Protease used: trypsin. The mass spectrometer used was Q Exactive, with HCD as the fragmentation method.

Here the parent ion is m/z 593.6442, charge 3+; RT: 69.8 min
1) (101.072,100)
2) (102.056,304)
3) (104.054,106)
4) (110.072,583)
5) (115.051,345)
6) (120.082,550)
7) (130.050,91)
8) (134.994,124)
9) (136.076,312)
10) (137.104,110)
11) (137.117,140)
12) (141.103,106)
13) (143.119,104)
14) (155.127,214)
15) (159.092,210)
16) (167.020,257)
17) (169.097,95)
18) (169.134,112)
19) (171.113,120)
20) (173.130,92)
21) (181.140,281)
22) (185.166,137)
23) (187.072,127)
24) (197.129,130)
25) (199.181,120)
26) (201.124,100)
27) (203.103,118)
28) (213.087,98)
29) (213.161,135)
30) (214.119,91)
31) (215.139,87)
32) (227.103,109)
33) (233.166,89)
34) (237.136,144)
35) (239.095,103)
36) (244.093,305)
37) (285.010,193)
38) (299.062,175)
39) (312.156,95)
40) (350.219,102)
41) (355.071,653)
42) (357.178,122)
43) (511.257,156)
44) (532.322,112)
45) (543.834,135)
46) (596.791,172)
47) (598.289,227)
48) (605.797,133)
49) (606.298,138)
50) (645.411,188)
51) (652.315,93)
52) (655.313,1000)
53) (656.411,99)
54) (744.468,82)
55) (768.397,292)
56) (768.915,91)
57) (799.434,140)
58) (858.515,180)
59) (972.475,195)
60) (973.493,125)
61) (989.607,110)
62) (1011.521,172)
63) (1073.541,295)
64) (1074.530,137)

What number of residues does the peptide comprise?
17 residues in total.

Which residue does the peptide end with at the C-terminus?
Arginine, written R.

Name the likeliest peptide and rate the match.
1. GGELLVHTGFLGSSQDR(+6)	99%

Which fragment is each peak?
y6 655.313
Imm-H 110.072
Imm-F 120.082
b2 115.051
b3 244.093
Imm-E 102.056
y10 1073.541
y7 768.397
y1 181.140
y5 598.289
y9 972.475
y11-H2O++ 596.791
b10 1011.521
y4 511.257
internal-VH 237.136
y11++ iso1 606.298
internal-LV-CO 185.166
internal-LV 213.161
y11++ 605.797
internal-GE 187.072
b4 357.178
internal-LG 171.113
internal-LG-CO 143.119
internal-LVH 350.219
Imm-Q 101.072